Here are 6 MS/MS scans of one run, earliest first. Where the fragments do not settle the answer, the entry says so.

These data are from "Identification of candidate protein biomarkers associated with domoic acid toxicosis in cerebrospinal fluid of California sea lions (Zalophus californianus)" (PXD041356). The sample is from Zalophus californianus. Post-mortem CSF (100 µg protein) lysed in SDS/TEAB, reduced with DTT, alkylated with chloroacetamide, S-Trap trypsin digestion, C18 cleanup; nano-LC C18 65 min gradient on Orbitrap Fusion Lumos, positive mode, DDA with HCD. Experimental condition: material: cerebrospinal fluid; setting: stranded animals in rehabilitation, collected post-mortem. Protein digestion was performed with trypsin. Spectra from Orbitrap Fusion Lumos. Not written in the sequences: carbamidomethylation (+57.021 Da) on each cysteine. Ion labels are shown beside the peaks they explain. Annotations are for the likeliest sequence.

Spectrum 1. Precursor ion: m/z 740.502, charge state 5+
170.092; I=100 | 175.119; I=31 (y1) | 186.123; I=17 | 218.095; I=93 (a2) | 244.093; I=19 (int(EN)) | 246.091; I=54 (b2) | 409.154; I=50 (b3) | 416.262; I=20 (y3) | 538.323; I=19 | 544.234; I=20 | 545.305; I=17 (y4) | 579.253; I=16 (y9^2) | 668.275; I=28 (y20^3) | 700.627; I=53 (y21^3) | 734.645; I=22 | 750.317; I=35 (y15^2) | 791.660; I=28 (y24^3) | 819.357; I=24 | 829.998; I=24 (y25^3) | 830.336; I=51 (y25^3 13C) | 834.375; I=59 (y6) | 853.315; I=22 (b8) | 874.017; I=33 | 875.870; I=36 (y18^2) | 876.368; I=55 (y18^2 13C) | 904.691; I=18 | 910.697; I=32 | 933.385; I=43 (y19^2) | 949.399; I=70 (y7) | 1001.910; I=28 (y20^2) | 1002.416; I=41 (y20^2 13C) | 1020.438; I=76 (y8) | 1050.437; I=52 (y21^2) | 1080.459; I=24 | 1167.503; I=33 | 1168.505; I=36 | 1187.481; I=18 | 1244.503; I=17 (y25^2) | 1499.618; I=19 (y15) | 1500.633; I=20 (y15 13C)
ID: NMYSGGENVQMN[Deamidated]GDTPHDGGHGGGGGGHADCEELQR
Probability correct: 0.85
Chemical formula: C145H216N50O59S3
Calculated monoisotopic mass: 3697.4601 Da

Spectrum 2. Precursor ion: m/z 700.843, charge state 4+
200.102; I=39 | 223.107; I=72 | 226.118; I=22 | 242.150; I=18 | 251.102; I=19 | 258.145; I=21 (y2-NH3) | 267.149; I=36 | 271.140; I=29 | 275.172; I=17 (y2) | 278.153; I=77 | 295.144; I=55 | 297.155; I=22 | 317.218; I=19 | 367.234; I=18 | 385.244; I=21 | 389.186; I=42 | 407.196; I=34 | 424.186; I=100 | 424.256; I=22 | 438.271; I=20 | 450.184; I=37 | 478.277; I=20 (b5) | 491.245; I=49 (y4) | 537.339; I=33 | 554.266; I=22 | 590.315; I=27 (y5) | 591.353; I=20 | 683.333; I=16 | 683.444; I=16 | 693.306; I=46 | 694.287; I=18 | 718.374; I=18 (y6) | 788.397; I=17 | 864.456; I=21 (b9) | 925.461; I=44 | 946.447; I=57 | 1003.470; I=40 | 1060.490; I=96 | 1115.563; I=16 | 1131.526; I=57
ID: LGHGLLSGEYSKPAPESGDGEQVSEQK selected as M+1
Probability correct: 0.90
Chemical formula: C119H187N33O45
Calculated monoisotopic mass: 2798.3359 Da

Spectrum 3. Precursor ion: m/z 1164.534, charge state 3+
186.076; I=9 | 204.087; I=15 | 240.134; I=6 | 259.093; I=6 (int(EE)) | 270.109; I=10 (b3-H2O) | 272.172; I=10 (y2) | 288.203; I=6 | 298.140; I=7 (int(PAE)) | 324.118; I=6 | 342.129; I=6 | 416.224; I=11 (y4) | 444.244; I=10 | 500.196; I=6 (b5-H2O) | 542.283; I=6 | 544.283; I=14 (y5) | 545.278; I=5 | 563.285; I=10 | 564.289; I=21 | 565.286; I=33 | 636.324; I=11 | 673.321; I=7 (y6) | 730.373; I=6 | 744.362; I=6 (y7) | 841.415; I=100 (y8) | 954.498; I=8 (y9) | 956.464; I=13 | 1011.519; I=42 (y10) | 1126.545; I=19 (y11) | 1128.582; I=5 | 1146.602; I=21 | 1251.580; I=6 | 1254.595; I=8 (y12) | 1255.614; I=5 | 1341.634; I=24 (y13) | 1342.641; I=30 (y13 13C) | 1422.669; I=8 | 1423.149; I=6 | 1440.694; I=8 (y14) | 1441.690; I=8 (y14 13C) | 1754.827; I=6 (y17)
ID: ASEETESQQQWDTSKGEQVSQN[Deamidated]GLPAEQGSPR selected as M+2
Probability correct: 0.90
Chemical formula: C142H221N43O60
Calculated monoisotopic mass: 3488.5564 Da

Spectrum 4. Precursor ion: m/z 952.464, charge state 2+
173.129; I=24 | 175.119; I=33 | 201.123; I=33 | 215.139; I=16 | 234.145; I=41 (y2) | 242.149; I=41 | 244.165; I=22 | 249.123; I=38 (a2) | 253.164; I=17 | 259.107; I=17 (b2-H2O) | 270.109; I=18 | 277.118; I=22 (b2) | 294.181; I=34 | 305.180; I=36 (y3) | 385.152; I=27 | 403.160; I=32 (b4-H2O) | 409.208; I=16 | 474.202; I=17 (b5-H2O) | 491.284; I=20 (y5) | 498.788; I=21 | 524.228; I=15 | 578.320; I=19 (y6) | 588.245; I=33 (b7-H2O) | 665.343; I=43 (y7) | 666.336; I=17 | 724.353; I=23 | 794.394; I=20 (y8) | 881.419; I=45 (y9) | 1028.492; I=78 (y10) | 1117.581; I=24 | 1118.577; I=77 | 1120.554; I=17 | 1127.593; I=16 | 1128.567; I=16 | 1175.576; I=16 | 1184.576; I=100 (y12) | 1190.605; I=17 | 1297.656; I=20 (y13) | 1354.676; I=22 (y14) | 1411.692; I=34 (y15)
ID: EFSGAGGIGVFSESSSVASK selected as M+1
Probability correct: 0.99
Chemical formula: C82H127N21O31
Calculated monoisotopic mass: 1901.9007 Da

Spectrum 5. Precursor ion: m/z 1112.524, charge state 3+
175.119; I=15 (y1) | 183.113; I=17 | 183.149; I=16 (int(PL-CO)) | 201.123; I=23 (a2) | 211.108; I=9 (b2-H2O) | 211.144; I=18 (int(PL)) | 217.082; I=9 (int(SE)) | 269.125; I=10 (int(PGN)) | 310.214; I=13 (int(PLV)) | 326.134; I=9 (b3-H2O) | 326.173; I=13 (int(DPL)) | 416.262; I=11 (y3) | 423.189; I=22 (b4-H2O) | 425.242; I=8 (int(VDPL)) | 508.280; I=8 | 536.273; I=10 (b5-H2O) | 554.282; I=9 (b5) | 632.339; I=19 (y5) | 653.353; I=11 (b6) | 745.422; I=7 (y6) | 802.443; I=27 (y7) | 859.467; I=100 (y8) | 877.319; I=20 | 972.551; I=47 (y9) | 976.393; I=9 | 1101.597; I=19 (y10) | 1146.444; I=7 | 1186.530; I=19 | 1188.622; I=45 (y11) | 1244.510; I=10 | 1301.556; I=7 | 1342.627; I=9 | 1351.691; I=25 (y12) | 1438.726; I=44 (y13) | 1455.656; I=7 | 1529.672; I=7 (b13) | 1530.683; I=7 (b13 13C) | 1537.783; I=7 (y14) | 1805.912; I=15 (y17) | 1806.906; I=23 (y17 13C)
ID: EVDPLVYNMSHEDPGNVSYSEIGGLSEQIR selected as M+1
Probability correct: 0.75
Other possibilities: EVDPLVYNMSHEDPGN[Deamidated]VSYSEIGGLSEQIR, probability 0.05
A deamidated peptide is hard to tell from a heavier isotope of the unmodified one.

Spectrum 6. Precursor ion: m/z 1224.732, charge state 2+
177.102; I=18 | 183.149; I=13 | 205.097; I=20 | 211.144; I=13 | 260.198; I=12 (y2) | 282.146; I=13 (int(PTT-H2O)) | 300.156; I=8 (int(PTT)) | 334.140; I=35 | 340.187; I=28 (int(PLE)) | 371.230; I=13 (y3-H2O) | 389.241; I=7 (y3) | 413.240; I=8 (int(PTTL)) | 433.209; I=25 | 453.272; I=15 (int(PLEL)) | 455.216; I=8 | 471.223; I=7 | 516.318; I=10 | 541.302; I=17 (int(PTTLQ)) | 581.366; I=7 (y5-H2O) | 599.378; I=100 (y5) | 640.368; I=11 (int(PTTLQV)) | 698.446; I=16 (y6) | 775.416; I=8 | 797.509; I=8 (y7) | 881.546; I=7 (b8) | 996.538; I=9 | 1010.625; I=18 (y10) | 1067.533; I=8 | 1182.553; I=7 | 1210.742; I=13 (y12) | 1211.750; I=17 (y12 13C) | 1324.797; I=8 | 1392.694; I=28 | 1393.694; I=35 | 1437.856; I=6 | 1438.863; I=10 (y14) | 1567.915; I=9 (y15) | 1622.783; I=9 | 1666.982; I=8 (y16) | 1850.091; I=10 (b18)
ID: IKPTTLQVEN[Deamidated]ISIGGVVVPLELK
Probability correct: 0.60
Other possibilities: IKPTTLQVENISIGGVVVPLELK selected as M+1, probability 0.15
A deamidated peptide is hard to tell from a heavier isotope of the unmodified one.